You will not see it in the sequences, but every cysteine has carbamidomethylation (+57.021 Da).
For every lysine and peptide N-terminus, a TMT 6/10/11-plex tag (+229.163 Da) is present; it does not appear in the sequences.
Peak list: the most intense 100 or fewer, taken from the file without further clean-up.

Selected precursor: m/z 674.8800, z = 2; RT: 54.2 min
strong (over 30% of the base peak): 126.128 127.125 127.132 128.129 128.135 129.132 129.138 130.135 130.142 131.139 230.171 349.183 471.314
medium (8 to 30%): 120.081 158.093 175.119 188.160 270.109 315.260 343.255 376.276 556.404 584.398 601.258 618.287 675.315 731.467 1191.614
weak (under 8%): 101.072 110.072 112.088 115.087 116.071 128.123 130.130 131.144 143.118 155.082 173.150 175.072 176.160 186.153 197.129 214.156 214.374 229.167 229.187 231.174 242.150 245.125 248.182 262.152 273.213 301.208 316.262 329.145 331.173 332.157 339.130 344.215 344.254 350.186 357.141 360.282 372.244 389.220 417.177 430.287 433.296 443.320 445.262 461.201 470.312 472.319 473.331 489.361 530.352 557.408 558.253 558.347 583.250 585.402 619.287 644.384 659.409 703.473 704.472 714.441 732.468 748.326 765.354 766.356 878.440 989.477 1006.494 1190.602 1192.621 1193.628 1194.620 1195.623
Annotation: 101.072 Q immonium | 112.088 R-NH3 immonium | 120.081 F immonium | 126.128 reporter | 127.125 reporter | 127.132 reporter | 128.123 reporter | 128.129 reporter | 128.135 reporter | 129.132 reporter | 129.138 reporter | 130.130 reporter | 130.135 reporter | 130.142 reporter | 131.139 reporter | 131.144 reporter | 155.082 int. PG | 158.093 y1-NH3+ | 175.072 int. SS | 175.119 y1+ | 214.156 int. QL-CO | 230.171 cleaved tag | 231.174 cleaved tag isotope | 242.150 int. QL | 245.125 y2-NH3+ | 262.152 y2+ | 270.109 int. PGD | 315.260 a1+ | 316.262 a1+ isotope | 331.173 y3-H2O+ | 332.157 y3-NH3+ | 343.255 b1+ | 349.183 y3+ | 350.186 y3+ isotope | 357.141 int. PGDS | 389.220 int. QLF | 417.177 int. FPGD | 443.320 a2+ | 471.314 b2+ | 472.319 b2+ isotope | 556.404 a3+ | 557.408 a3+ isotope | 584.398 b3+ | 585.402 b3+ isotope | 601.258 y6-NH3+ | 618.287 y6+ | 619.287 y6+ isotope | 703.473 a4+ | 704.472 a4+ isotope | 714.441 b4-NH3+ | 731.467 b4+ | 732.468 b4+ isotope | 748.326 y7-NH3+ | 765.354 y7+ | 766.356 y7+ isotope | 878.440 y8+ | 989.477 y9-NH3+ | 1006.494 y9+
Peptide matches:
1. LQLFPGDSSR, high
Modified residues: only the fixed ones; Theoretical neutral mass: 1347.7350 Da; Mass error: +7.8 ppm; Bond coverage: 7 of 9; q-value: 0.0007; Species: Mus musculus; Observed mass: 1347.745 Da; Residues whose order the peaks leave open: P5-D7

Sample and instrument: Source species: Mus musculus. The sample: material: skeletal muscle. Protease: trypsin. For these measurements the instrument was Q Exactive HF.